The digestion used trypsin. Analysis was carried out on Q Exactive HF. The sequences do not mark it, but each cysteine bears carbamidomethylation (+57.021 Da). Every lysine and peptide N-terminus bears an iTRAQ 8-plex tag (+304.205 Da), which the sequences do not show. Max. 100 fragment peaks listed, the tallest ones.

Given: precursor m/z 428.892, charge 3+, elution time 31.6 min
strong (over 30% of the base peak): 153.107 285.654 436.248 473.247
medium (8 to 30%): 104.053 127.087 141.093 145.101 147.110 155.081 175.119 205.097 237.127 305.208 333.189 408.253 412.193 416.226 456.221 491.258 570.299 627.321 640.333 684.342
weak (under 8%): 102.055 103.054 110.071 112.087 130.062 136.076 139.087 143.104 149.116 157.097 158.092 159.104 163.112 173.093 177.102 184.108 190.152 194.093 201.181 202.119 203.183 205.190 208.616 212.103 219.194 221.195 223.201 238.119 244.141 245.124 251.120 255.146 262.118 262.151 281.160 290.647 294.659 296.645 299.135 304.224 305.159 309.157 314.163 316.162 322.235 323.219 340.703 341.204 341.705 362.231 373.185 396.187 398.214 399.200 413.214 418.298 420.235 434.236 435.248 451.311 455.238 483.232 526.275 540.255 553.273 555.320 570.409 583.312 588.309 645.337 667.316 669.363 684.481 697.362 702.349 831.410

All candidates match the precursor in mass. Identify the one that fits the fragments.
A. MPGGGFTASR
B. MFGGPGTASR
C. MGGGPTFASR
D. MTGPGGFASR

B, i.e. MFGGPGTASR. Count of matched b and y ions: 5 for A, 13 for B, 4 for C and 4 for D.

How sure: confident, 99%
What each peak is: 104.053 immonium M, 112.087 immonium R-NH3, 127.087 internal GP-CO, 155.081 internal GP, 158.092 y1-NH3, 173.093 internal TA, 175.119 y1, 177.102 internal FG-CO, 205.097 internal FG, 208.616 y4-H2O++, 212.103 internal GGP, 237.127 y5-H2O++, 244.141 y2-H2O, 245.124 y2-NH3, 262.118 internal FGG, 262.151 y2, 285.654 y6-H2O++, 294.659 y6++, 314.163 y7-H2O++, 316.162 y3-NH3, 333.189 y3, 408.253 a1, 416.226 y4-H2O, 434.236 y4, 436.248 b1, 473.247 y5-H2O, 491.258 y5, 555.320 a2, 570.299 y6-H2O, 583.312 b2, 588.309 y6, 627.321 y7-H2O, 640.333 b3, 645.337 y7, 684.342 y8-H2O, 697.362 b4, 702.349 y8, 831.410 y9-H2O